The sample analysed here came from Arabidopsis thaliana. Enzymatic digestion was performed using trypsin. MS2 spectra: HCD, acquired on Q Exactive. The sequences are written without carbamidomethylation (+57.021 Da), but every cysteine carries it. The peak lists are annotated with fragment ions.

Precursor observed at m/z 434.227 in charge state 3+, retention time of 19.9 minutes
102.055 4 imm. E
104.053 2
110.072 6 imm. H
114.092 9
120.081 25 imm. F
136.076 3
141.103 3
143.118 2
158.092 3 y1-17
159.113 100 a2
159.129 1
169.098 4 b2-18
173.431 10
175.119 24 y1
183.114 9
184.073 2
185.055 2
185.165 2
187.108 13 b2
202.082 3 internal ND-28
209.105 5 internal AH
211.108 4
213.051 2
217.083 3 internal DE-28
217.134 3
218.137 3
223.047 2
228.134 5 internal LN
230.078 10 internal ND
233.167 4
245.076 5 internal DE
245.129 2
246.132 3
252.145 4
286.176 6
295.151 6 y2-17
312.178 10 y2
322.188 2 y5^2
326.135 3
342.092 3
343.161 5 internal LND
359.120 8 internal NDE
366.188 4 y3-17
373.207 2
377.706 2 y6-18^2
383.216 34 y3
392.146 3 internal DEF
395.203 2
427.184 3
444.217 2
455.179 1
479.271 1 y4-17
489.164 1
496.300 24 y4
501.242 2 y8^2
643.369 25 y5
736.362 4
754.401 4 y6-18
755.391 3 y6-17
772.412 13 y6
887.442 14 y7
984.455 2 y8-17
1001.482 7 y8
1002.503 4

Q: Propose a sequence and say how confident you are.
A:
1. SVLNDEFIAHR, 99%

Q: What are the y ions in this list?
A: y1, y2, y3, y4, y5, y6, y7 and y8.

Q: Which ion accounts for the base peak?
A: m/z 159.113 represents a2, namely the first 2 residues (SV), charge 1+, minus CO.